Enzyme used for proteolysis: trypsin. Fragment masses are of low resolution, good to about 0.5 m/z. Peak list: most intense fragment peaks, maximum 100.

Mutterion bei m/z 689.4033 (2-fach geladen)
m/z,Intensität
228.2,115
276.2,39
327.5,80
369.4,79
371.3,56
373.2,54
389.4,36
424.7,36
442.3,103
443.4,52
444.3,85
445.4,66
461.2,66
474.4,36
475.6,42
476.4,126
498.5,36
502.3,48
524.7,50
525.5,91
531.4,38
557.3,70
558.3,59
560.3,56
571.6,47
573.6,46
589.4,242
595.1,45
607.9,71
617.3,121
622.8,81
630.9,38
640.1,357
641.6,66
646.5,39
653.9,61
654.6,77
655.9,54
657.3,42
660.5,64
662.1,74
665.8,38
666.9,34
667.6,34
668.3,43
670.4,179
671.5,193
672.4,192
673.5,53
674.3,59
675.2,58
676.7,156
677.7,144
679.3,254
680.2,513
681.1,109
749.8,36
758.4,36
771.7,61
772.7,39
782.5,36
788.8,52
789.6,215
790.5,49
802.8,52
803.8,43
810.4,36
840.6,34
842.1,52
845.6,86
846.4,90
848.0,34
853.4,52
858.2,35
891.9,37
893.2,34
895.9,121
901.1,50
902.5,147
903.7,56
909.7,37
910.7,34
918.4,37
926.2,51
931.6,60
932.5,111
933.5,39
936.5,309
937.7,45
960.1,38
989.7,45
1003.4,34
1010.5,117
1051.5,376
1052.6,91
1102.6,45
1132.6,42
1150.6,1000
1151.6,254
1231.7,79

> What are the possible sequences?
VKVDFVTLSLEK [0.99]

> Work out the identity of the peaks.
* 276.2 = y(2)
* 389.4 = y(3)
* 476.4 = y(4)
* 936.5 = y(8)
* 1051.5 = y(9)
* 1150.6 = y(10)
* 640.1 = y(11)++
* 228.2 = b(2)
* 327.5 = b(3)
* 442.3 = b(4)
* 902.5 = b(8)
* 989.7 = b(9)
* 1102.6 = b(10)
* 1231.7 = b(11)
* 371.3 = y(3)-H2O
* 670.4 = b(6)-H2O
* 671.5 = b(6)-NH3
* 589.4 = y(5) or b(5)
* 789.6 = y(7) or b(7)
* 680.2 = precursor-H2O++
* 1052.6 = y(9) isotope
* 1151.6 = y(10) isotope

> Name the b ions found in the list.
b2, b3, b4, b8, b9, b10 and b11.

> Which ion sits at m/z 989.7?
The peak at m/z 989.7 comes from b(9), that is, the first 9 residues (VKVDFVTLS), charge 1+.